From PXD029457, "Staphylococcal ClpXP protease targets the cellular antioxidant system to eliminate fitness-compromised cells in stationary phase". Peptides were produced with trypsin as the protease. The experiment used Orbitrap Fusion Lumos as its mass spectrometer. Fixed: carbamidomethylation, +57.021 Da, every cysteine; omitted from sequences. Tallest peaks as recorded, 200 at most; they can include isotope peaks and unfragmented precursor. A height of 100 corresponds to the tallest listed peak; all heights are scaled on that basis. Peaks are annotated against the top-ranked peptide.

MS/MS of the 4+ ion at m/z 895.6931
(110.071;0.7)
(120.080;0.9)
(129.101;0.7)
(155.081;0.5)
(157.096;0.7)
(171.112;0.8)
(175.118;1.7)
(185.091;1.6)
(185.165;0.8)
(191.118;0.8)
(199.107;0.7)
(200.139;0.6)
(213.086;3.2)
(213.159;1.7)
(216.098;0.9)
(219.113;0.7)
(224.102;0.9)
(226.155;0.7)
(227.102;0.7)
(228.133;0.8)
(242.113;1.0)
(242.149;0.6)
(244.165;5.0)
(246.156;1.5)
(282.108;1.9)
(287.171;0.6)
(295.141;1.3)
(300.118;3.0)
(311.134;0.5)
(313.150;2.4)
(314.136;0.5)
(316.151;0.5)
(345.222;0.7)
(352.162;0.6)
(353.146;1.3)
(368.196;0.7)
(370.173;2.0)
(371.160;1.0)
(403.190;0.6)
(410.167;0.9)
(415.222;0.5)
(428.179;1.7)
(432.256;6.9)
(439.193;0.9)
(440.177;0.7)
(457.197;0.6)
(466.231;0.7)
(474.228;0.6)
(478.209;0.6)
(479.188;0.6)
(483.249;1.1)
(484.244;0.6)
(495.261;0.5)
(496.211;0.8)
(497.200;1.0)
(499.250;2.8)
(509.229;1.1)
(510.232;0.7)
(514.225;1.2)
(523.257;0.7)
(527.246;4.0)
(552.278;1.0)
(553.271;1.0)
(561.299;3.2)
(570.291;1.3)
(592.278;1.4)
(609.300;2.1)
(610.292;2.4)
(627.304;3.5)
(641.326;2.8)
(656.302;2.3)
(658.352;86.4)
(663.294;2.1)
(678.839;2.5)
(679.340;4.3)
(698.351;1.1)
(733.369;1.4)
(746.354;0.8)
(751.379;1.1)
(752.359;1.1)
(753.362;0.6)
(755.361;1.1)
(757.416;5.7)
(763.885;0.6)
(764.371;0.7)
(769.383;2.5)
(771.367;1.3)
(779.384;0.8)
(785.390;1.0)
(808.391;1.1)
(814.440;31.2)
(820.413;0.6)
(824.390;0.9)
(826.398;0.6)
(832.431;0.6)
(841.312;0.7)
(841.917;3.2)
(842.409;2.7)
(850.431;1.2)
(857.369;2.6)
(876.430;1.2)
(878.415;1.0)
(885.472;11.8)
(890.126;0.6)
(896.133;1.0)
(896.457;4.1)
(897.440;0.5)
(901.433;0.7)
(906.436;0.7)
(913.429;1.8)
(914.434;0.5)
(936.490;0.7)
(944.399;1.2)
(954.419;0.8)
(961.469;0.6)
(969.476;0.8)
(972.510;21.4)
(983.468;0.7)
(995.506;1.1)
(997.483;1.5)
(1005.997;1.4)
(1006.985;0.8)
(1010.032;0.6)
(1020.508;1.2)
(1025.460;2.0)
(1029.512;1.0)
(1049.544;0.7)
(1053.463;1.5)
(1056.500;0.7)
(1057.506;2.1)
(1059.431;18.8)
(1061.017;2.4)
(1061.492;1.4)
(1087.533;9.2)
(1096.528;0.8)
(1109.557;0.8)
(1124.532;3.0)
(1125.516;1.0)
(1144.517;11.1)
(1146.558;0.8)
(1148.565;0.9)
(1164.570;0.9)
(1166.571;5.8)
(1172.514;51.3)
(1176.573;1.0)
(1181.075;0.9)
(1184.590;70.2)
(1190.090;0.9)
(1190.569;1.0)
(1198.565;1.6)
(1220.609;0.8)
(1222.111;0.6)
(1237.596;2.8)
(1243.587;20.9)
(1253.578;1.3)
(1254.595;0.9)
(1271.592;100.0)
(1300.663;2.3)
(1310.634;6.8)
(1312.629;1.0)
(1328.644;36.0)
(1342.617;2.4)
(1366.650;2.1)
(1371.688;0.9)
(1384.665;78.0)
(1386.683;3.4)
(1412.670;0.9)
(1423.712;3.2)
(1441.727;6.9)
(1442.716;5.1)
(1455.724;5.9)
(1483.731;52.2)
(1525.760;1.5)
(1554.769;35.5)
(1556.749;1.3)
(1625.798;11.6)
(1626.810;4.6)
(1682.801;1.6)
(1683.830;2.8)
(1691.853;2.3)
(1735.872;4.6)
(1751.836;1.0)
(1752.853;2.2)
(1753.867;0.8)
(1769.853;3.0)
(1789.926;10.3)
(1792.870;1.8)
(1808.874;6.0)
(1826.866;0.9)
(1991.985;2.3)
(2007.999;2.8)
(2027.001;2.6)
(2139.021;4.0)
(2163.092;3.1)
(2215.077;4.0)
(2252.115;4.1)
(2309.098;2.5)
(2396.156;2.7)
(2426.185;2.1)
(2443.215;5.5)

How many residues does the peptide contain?
It has 37 residues.

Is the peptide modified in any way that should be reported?
No modification to report.

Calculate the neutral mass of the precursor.
The expression (m/z − 1.00728) × 4 evaluates to 3578.743 Da.

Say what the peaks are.
175.118 = y1 | 246.156 = y2 | 345.222 = y3 | 432.256 = y4 | 561.299 = y5 | 658.352 = y6 | 757.416 = y7 | 814.440 = y8 | 885.472 = y9 | 972.510 = y10 | 1087.533 = y11 | 1184.590 = y12 | 1328.644 = y14 | 1441.727 = y15 | 785.390 = y16^2 | 219.113 = b2 | 663.294 = b6 | 857.369 = b8 | 944.399 = b9 | 1059.431 = b10 | 1172.514 = b11 | 1271.592 = b12 | 1384.665 = b13 | 1483.731 = b14 | 1554.769 = b15 | 1625.798 = b16 | 841.917 = b17^2 | 1769.853 = b18 | 1826.866 = b19 | 1005.997 = b21^2 | 2139.021 = b22 | 2252.115 = b23 | 751.379 = b23^3 | 2396.156 = b25 | 641.326 = y6-NH3 | 1166.571 = y12-H2O | 627.304 = y13-H2O^2 | 1310.634 = y14-H2O | 1423.712 = y15-H2O | 1735.872 = y18-H2O | 1792.870 = y19-H2O | 897.440 = y19-NH3^2 | 1253.578 = b12-H2O | 1366.650 = b13-H2O | 733.369 = b14-H2O^2 | 1751.836 = b18-H2O | 876.430 = b18-H2O^2 | 1808.874 = b19-H2O | 1061.017 = b22-H2O^2 | 1061.492 = b22-NH3^2 | 1146.558 = b24-NH3^2 | 191.118 = a2 | 1144.517 = a11 | 1243.587 = a12 | 129.101 = int. GV-CO | 155.081 = int. GP | 157.096 = int. GV | 171.112 = int. VA | 185.091 = int. PS | 185.165 = int. LV-CO | 199.107 = int. PE-CO | 213.086 = int. PD | 213.159 = int. LV | 216.098 = int. SQ | 224.102 = int. SGP-H2O | 227.102 = int. PE | 228.133 = int. AGV | 242.113 = int. SGP | 242.149 = int. QL | 282.108 = int. SPD-H2O | 295.141 = int. PSQ-H2O | 300.118 = int. SPD | 313.150 = int. PSQ | 314.136 = int. PES | 316.151 = int. SDL | 370.173 = int. GPSQ | 415.222 = int. SDLV | 428.179 = int. PDSAG | 527.246 = int. PDSAGV | 570.291 = int. PSQLGS | 110.071 = immonium H | 120.080 = immonium F | 1626.810 = b16 M+1

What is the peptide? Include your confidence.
{"FAGSYHGHSDLVLVAAGSGPSQLGSPDSAGVPESVAR": "secure"}

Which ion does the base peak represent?
Peak at m/z 1271.592, assigned b12: the first 12 residues (FAGSYHGHSDLV), charge 1+.

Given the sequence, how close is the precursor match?
Error in ppm: +1.2 (calculated m/z 895.6920).